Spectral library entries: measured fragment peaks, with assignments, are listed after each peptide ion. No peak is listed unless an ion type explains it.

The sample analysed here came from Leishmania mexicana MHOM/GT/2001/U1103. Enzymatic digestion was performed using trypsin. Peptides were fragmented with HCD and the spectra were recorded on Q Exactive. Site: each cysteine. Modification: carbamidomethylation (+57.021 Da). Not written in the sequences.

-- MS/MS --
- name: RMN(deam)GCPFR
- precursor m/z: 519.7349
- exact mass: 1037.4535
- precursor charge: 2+
ProductMz | intensity | label
---: | ---: | ---:
217.13 | 17 | internal PF-CO
245.13 | 6 | internal PF
260.15 | 8 | a2
288.15 | 19 | b2
305.16 | 3 | y2-NH3
386.15 | 16 | b3-NH3
402.21 | 37 | y3-NH3
403.17 | 61 | b3
419.24 | 4 | y3
460.20 | 14 | b4
592.23 | 8 | a5
603.20 | 6 | b5-NH3
620.23 | 29 | b5
636.29 | 100 | y5
751.32 | 32 | y6
836.35 | 5 | a7
864.35 | 4 | b7
882.36 | 17 | y7
Confidence: 99%